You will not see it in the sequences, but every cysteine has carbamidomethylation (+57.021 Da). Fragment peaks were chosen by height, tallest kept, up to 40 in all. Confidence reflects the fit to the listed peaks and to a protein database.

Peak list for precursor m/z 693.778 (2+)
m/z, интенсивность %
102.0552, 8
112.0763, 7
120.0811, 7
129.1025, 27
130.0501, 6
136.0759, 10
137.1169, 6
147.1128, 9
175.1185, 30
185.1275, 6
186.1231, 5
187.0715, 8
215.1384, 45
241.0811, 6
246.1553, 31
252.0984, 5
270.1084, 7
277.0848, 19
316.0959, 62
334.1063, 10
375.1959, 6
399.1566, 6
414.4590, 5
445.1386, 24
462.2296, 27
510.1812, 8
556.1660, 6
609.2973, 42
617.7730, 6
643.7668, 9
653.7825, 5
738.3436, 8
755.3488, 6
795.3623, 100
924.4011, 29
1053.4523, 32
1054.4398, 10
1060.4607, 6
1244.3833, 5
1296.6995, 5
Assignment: EGM[Oxidation]EEGEFSEAR
Estimated probability: 0.99
Calculated mass: 1385.5405 Da
Share of listed intensity explained: 68%
Cleavages seen: 10 of 11
Measured neutral mass: 1385.541 Da
Order taken from the database: E1-G2
Fragment ions:
ion	m/z
a1	102.0552
imm(F)	120.0811
y1	175.1185
b2	187.0715
y2	246.1553
b3-CH4SO	270.1084
int. M[Oxidation]E	277.0848
b3-H2O	316.0959
b3	334.1063
y3	375.1959
b4-H2O	445.1386
y4	462.2296
y5	609.2973
y6	738.3436
y7	795.3623
y8	924.4011
y9	1053.4523

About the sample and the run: Species sampled: Homo sapiens. The sample: material: prostate tissue, FFPE radical prostatectomy; method: Super-SILAC spike-in standard, Q Exactive; extract: whole cell protein extract, FASP digest, SAX fractionation. Fragmentation = HCD.